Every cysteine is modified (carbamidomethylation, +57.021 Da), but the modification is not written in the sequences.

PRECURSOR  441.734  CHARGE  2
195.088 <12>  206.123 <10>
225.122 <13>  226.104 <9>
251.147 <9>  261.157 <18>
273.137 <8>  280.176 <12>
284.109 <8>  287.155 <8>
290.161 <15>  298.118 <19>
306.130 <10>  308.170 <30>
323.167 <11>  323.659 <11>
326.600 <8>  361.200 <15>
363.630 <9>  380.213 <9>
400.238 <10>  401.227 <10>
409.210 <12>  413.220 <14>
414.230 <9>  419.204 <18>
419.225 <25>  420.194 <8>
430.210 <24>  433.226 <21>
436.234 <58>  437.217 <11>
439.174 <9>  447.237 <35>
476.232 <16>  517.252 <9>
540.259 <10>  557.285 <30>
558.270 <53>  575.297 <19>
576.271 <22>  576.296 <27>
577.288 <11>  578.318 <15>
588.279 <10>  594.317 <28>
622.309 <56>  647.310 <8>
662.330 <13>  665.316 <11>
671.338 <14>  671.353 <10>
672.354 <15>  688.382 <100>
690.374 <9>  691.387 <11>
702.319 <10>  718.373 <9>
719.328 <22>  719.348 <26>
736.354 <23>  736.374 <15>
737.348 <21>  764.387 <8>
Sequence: GHLQWNK
Confidence: 99%
Also possible: n/a
PTMs: none | Molecular formula: C40H59N13O10 | Matched intensity: 52% | Bonds covered: 6 of 6 | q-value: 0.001
Explained peaks: 261.157 is y2; 447.237 is y3; 575.297 is y4; 688.382 is y5; 413.220 is y6 2+; 195.088 is b2; 308.170 is b3; 436.234 is b4; 622.309 is b5; 736.354 is b6; 430.210 is y3-NH3; 557.285 is y4-H2O; 558.270 is y4-NH3; 671.353 is y5-NH3; 290.161 is b3-H2O; 419.204 is b4-NH3; 719.328 is b6-NH3; 280.176 is a3; 594.317 is a5; 433.226 is p-NH3 2+

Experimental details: The biological material was derived from Adineta vaga. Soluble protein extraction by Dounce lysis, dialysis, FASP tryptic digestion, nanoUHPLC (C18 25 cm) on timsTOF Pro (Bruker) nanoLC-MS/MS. Recorded for this sample: material: whole animal soluble protein extract. The protease here was trypsin. The instrument in this experiment was timsTOF Pro.